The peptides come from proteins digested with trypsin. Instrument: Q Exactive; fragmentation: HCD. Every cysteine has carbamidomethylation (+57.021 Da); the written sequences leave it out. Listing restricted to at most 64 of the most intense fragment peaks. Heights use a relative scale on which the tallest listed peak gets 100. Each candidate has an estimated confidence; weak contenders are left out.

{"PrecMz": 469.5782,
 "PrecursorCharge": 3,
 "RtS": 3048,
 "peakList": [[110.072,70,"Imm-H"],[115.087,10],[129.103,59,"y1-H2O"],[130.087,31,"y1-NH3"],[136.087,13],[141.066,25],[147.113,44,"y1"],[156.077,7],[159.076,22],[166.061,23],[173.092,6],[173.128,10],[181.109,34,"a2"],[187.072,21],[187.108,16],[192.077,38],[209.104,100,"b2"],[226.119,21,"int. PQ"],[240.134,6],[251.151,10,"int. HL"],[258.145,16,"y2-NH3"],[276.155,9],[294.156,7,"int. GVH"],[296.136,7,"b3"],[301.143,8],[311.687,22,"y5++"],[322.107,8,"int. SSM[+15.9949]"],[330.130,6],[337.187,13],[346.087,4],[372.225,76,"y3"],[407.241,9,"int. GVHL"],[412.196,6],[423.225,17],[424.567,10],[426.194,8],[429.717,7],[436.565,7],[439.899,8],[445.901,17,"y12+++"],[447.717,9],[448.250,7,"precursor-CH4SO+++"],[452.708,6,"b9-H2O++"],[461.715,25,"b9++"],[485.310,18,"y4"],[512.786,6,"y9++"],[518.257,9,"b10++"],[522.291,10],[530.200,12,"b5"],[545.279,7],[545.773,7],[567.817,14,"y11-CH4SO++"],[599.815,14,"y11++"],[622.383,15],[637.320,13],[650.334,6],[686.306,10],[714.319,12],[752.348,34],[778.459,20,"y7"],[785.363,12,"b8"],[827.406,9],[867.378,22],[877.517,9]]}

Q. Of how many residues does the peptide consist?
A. It contains 13 residues.

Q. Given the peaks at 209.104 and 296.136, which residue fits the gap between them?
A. The residue mass of serine (S) is 87.032, which matches the gap of 87.032.

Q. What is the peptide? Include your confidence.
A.
* AHSSM[+15.9949]VGVHLPQK, near certain, 99%